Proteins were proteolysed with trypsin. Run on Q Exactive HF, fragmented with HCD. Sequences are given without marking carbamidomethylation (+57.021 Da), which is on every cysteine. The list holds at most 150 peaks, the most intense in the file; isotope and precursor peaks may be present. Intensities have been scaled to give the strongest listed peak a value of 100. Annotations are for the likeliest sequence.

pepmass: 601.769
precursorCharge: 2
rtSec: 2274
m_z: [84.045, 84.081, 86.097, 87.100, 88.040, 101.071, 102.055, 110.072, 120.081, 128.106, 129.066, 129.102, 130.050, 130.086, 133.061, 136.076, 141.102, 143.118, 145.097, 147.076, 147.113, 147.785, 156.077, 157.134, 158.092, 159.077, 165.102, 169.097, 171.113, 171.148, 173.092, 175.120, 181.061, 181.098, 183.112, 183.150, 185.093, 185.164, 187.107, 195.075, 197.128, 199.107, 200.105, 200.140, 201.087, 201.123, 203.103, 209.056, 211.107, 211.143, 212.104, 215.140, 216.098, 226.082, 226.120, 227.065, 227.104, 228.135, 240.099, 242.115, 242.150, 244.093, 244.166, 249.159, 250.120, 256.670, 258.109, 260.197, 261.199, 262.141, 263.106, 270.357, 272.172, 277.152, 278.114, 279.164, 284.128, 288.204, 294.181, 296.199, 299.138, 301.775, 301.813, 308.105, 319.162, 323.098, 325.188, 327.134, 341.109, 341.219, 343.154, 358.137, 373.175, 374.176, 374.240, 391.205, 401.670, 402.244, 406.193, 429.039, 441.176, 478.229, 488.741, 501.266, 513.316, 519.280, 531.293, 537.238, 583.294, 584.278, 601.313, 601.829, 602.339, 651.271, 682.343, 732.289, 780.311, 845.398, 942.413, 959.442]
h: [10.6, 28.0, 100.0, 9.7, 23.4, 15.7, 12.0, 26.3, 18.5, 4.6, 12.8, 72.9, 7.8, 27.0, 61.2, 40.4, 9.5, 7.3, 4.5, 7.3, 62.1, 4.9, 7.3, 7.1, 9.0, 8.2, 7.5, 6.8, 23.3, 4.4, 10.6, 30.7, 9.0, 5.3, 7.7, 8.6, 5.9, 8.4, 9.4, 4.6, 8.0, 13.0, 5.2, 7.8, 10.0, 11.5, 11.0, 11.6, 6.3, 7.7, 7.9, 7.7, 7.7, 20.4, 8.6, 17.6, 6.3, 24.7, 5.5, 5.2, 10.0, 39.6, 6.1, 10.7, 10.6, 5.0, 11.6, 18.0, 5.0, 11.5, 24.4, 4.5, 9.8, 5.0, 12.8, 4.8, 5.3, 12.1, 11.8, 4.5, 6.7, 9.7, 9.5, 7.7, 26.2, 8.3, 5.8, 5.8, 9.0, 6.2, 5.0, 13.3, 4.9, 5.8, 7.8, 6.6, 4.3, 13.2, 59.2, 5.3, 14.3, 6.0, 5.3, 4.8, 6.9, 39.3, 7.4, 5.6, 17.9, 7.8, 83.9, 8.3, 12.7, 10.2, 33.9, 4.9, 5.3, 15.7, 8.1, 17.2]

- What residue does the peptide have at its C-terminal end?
  Lysine, written K.

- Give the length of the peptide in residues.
  10 residues.

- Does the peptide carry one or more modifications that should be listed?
  Modifications to report: none.

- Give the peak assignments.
  86.097 imm. L/I, 129.102 y(1)-H2O, 147.113 y(1), 406.193 y(4), 136.076 imm. Y, 244.093 b(2), 519.280 y(5), 682.343 y(6), 84.081 imm. K-NH3, 130.086 y(1)-NH3, 319.162 y(3), 88.040 a(1), 226.082 b(2)-H2O, 227.065 b(2)-NH3, 959.442 y(8), 101.071 imm. Q, 845.398 y(7), 441.176 internal NYY, 358.137 b(3), 262.141 y(2), 84.045 imm. Q-NH3, 87.100 imm. L/I+i, 341.109 b(3)-NH3, 942.413 y(8)-NH3, 216.098 a(2), 780.311 b(6)-NH3, 373.175 internal LSGD, 501.266 y(5)-H2O

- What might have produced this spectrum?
  DQNYYLSGDK
Confidence in the match: almost certain, 99%

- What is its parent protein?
  BBSome complex member BBS7 (Bbs7, Q8K2G4, Mus musculus), residues 137 to 146.

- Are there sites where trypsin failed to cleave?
  None.

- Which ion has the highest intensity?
  m/z 86.097 is labelled imm. L/I, which refers to the immonium ion of leucine or isoleucine.

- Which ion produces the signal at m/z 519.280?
  m/z 519.280 is identified as y(5), representing the last 5 residues (LSGDK), charge 1+.